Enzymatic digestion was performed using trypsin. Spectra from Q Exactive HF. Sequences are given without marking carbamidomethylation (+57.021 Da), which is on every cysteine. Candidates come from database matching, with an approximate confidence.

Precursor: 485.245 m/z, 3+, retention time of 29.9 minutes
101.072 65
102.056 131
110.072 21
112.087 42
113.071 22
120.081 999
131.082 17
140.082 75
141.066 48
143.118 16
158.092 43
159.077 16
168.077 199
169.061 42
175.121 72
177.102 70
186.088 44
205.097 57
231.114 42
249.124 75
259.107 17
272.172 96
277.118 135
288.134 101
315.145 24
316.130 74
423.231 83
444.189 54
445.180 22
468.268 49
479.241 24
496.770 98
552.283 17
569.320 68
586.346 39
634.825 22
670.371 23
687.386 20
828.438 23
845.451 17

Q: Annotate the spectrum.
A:
101.072: a1
102.056: imm. E
112.087: imm. R-NH3
120.081: imm. F
131.082: internal GT-CO
141.066: internal GT-H2O
158.092: a2
159.077: internal GT
168.077: b2-H2O
169.061: b2-NH3
175.121: y1
177.102: internal GF-CO
186.088: b2
205.097: internal GF
249.124: internal FE-CO
259.107: internal FE-H2O
272.172: y2
277.118: internal FE
315.145: b3-H2O
316.130: b3-NH3
423.231: y8++
444.189: b4-H2O
445.180: b4-NH3
468.268: y4-NH3
479.241: precursor-H2O+++
496.770: y9++
552.283: y10-H2O++
569.320: y5-NH3
586.346: y5
634.825: y11++
670.371: y6-NH3
687.386: y6
828.438: y8-NH3
845.451: y8

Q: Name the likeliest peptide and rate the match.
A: QGFEFGTTTGRPR
Confidence: 99%
Next best: -

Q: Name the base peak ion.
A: m/z 120.081 = imm. F; the immonium ion of phenylalanine.

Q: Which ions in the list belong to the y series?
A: y1, y2, y5, y6, y8, y9 and y11.

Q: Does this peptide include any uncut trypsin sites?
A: No, none.

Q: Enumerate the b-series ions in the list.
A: b2.